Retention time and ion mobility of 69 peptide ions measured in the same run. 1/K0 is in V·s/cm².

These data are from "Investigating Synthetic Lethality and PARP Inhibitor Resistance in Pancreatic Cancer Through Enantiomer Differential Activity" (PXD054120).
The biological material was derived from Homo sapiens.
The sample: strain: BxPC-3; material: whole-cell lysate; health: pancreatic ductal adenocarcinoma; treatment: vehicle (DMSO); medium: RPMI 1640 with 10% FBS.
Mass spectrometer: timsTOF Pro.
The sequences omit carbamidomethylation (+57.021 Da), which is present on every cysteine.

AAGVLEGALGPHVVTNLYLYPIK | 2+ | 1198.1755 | 48.7 min | 1.361
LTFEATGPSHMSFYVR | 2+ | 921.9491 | 37.7 min | 1.172
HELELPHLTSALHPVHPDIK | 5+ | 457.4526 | 33.1 min | 0.838
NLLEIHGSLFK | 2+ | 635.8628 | 37.7 min | 0.966
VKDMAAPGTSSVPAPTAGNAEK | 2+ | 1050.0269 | 22.7 min | 1.156
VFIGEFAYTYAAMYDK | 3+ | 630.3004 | 58.7 min | 0.908
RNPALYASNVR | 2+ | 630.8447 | 17.4 min | 0.912
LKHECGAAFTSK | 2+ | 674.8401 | 11.7 min | 0.961
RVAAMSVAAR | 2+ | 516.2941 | 15.0 min | 0.848
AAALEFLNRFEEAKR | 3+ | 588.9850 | 36.6 min | 0.843
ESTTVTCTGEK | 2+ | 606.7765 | 7.6 min | 0.879
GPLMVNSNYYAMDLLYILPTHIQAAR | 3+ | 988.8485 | 58.5 min | 1.172
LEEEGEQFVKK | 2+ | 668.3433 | 18.0 min | 0.981
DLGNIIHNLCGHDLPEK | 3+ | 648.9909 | 38.7 min | 0.911
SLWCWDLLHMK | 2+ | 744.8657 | 47.9 min | 1.049
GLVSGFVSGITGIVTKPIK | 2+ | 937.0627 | 50.5 min | 1.278
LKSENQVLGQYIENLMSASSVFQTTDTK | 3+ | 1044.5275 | 57.2 min | 1.067
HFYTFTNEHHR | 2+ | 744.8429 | 14.4 min | 1.024
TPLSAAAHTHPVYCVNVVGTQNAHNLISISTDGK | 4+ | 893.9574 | 36.1 min | 1.108
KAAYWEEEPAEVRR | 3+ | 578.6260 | 21.7 min | 0.865
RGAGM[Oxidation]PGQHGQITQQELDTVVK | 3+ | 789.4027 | 25.2 min | 0.913
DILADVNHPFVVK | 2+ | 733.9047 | 39.4 min | 1.048
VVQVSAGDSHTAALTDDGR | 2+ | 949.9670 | 22.9 min | 1.172
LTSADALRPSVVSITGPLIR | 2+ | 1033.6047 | 43.0 min | 1.248
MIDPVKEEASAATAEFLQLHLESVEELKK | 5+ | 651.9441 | 48.8 min | 0.949
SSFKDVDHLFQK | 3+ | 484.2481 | 29.2 min | 0.786
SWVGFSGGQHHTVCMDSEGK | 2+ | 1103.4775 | 25.2 min | 1.192
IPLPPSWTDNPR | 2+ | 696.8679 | 36.8 min | 0.990
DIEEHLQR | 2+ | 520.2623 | 17.6 min | 0.857
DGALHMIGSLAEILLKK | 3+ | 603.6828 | 55.2 min | 0.898
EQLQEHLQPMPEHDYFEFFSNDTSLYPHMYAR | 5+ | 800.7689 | 46.5 min | 1.063
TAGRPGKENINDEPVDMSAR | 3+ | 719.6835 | 19.4 min | 0.873
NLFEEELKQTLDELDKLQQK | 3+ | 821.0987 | 56.8 min | 1.046
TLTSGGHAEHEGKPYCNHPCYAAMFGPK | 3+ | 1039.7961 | 22.7 min | 1.091
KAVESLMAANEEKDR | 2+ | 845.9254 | 17.4 min | 1.127
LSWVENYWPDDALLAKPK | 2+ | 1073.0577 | 47.3 min | 1.255
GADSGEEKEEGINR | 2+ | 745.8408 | 7.4 min | 1.005
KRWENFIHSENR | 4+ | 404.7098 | 18.0 min | 0.749
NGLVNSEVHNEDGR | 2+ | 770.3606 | 16.4 min | 1.010
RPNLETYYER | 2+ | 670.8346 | 21.7 min | 0.975
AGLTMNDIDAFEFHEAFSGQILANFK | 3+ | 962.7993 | 58.8 min | 1.047
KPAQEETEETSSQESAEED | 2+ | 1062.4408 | 15.2 min | 1.135
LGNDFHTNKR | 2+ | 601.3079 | 11.0 min | 0.911
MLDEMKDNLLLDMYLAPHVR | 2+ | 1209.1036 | 49.3 min | 1.318
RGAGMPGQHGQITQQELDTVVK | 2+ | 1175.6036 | 26.5 min | 1.239
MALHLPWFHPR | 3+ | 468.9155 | 38.3 min | 0.781
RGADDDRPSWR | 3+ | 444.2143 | 13.5 min | 0.763
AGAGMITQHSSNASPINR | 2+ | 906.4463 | 20.3 min | 1.145
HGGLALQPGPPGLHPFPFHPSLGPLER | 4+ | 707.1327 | 42.1 min | 0.958
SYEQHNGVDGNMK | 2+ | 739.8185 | 13.2 min | 0.980
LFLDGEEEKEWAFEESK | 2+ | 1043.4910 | 40.7 min | 1.178
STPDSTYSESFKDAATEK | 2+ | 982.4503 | 24.3 min | 1.149
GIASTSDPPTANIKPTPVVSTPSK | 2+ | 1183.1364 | 28.7 min | 1.249
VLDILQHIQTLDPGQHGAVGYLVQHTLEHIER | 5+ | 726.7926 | 51.4 min | 0.954
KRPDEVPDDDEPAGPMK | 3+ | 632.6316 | 19.2 min | 0.777
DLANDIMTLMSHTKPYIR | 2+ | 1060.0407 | 52.9 min | 1.314
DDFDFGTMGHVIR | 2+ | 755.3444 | 38.9 min | 1.054
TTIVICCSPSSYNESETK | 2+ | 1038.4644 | 29.3 min | 1.160
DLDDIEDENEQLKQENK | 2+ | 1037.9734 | 27.7 min | 1.158
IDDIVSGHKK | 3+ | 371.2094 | 8.0 min | 0.704
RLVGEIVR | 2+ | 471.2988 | 19.4 min | 0.829
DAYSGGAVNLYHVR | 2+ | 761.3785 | 28.3 min | 1.115
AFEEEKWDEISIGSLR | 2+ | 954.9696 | 41.2 min | 1.142
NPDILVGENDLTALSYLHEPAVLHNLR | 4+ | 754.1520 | 49.0 min | 0.998
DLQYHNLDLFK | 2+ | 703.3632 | 38.2 min | 1.017
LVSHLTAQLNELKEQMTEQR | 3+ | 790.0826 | 37.2 min | 1.010
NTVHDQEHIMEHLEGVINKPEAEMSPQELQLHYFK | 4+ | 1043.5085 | 41.7 min | 1.138
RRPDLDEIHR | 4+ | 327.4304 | 14.5 min | 0.684
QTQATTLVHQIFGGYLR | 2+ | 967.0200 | 45.7 min | 1.241